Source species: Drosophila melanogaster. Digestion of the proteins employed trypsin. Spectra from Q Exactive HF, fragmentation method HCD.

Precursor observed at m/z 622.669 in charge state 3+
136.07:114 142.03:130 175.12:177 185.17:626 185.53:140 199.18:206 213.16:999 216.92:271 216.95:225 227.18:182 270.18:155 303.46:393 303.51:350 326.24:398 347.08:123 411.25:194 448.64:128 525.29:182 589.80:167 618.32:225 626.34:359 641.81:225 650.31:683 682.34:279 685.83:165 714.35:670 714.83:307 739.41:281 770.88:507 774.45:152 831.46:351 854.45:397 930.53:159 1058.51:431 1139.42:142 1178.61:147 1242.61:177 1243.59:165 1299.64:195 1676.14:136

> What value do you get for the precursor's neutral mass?
By the relation M = (m/z − 1.00728) × 3, M is 1864.985 Da.

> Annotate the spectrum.
175.12	y1
411.25	y3
525.29	y4
626.34	y5
739.41	y6
854.45	y7
1058.51	y9
1242.61	y11
650.31	y12²⁺
685.83	y13²⁺
714.35	y14²⁺
770.88	y15²⁺
213.16	b2
326.24	b3
641.81	y12-NH3²⁺
682.34	y14-CH4SO²⁺
185.17	a2
199.18	int LI-CO
227.18	int LI

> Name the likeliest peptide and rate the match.
VLIIGAGPSGM[+15.9949]DITNHVR
Probability correct: 0.99

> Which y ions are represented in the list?
y1, y3, y4, y5, y6, y7, y9, y11, y12, y13, y14 and y15.

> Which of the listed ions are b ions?
b2 and b3.